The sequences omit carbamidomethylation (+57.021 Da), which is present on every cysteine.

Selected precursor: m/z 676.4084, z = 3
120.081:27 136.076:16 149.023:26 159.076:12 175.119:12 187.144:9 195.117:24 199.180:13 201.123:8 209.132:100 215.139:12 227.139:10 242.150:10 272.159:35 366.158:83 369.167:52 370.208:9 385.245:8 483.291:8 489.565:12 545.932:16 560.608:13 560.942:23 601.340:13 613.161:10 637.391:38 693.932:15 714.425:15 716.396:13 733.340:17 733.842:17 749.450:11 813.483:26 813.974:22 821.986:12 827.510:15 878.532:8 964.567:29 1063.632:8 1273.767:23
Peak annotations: 159.076 b2; 175.119 y1; 272.159 b3; 370.208 internal LQQ; 385.245 b4; 483.291 internal LLQQ; 601.340 y5; 637.391 y11++; 693.932 y12++; 714.425 y6; 749.450 b14++; 813.483 b15++; 821.986 y14++; 827.510 y7; 878.532 y15++; 964.567 b9; 1063.632 b10; 1273.767 y11
Peptide: SALLQQLPLVHLLAQNIR (very high)
Mods: none | Molecular formula: C92H159N27O24 | Precursor error: -0.9 ppm | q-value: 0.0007 | Measured neutral mass: 2026.203 Da | Order not fixed by the main ion series: S1-A2, P8-L9, N16-I17

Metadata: Experimental condition: organism: human gut microbiota; material: fecal microbes (stool). The enzyme used for digestion was trypsin. Tandem mass spectra were obtained on Orbitrap Fusion by means of HCD fragmentation.